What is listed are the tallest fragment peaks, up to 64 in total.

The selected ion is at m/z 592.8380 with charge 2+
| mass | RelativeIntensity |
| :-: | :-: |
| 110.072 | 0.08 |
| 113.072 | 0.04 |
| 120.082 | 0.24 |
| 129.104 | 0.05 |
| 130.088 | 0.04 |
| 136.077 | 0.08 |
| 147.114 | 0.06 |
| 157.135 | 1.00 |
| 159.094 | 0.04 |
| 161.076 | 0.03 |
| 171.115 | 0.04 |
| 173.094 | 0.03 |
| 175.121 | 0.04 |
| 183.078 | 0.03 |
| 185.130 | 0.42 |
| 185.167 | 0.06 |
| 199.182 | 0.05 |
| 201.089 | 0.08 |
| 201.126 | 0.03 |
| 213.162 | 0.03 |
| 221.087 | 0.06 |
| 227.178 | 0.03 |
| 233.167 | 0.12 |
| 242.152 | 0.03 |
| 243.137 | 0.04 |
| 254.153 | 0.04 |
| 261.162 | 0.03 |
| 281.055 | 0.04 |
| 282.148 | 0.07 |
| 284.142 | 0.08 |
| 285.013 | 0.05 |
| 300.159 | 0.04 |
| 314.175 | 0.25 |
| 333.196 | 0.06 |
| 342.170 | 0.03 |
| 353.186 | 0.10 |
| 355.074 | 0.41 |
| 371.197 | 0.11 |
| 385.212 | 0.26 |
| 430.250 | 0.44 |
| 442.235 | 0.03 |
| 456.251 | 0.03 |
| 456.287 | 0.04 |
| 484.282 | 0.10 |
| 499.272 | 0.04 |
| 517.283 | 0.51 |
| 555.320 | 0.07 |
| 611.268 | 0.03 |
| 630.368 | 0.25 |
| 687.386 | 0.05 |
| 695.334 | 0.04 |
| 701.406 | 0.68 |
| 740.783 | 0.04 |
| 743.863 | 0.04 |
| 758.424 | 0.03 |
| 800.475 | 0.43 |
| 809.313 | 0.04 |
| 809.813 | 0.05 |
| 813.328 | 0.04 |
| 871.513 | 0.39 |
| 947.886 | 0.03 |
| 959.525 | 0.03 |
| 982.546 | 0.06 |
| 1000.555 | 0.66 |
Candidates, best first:
1) AIEAVAISPWK (99%)
Modified residues: none; Molecular formula: C56H89N13O15; Theoretical neutral mass: 1183.6601 Da; Precursor mass error: +1.1 ppm; Share of listed intensity explained: 76%; Bonds covered: 9 of 10; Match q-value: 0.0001; Source protein: Aminopeptidase B (RNPEP, Q9H4A4); Protein's organism: Homo sapiens
Assignments: 129.104 -> y_1-H2O, 130.088 -> y_1-NH3, 147.114 -> y_1, 157.135 -> a_2, 159.094 -> imm. W, 171.115 -> int(AV), 173.094 -> int(EA-CO), 183.078 -> int(EA-H2O), 185.130 -> b_2, 201.089 -> int(EA), 201.126 -> int(IS), 242.152 -> int(AVA), 243.137 -> int(IE), 282.148 -> int(EAV-H2O), 284.142 -> int(PW), 300.159 -> int(EAV), 314.175 -> b_3, 333.196 -> y_2, 371.197 -> int(EAVA), 385.212 -> b_4, 430.250 -> y_3, 456.287 -> a_5, 484.282 -> b_5, 499.272 -> y_4-H2O, 517.283 -> y_4, 555.320 -> b_6, 630.368 -> y_5, 701.406 -> y_6, 800.475 -> y_7, 871.513 -> y_8, 982.546 -> y_9-H2O, 1000.555 -> y_9

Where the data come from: The origin of the sample is Homo sapiens. Sample details: strain: HEK293T; material: cells. Digestion protease: trypsin. Mass spectrometer: Orbitrap Fusion Lumos.